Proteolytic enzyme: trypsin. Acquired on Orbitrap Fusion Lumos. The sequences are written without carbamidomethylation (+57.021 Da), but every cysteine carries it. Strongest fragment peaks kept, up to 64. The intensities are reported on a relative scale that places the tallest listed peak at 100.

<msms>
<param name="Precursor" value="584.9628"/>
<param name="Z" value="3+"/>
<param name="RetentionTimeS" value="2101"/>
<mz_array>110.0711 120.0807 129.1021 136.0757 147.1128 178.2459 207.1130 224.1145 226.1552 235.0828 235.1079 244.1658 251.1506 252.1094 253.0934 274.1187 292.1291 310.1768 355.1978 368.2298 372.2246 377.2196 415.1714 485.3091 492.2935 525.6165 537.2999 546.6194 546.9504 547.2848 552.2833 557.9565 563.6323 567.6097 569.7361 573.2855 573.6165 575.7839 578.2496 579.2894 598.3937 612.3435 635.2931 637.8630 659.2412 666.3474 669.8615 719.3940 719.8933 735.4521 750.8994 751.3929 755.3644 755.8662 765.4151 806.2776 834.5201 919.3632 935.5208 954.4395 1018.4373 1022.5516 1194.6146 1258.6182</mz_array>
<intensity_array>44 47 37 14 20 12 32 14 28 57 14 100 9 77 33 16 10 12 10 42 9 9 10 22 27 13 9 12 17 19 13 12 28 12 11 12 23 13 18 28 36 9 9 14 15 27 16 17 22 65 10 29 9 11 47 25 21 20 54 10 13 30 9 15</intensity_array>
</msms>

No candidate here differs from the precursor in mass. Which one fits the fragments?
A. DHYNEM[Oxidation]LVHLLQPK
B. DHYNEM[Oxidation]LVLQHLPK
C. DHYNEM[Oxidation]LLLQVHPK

A
Totals of matched b and y ions: 17 for A, 13 for B and 10 for C.

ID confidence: 99%
Assignments: 110.0711 -> imm H; 129.1021 -> y1-H2O; 136.0757 -> imm Y; 147.1128 -> y1; 226.1552 -> y2-H2O; 235.0828 -> b2-H2O; 244.1658 -> y2; 251.1506 -> int. HL; 253.0934 -> b2; 355.1978 -> y3-NH3; 368.2298 -> y6^2; 372.2246 -> y3; 415.1714 -> int. HYN; 485.3091 -> y4; 492.2935 -> int. HLLQ; 546.6194 -> y13^3; 546.9504 -> y13^3 13C; 547.2848 -> y13^3 13C2; 563.6323 -> p-CH4SO^3; 569.7361 -> b9-NH3^2; 578.2496 -> b9^2; 579.2894 -> p-NH3^3; 598.3937 -> y5; 612.3435 -> y10^2; 659.2412 -> b5; 735.4521 -> y6; 750.8994 -> y12^2; 755.3644 -> b12^2; 755.8662 -> b12^2 13C; 806.2776 -> b6; 834.5201 -> y7; 919.3632 -> b7; 1018.4373 -> b8
Probable co-eluting peptide: FSGLVEQVYK/2 at m/z 585.31, with 235.1079 -> b2; 292.1291 -> b3; 310.1768 -> y2; 537.2999 -> y4; 666.3474 -> y5; 765.4151 -> y6; 935.5208 -> y8; 1022.5516 -> y9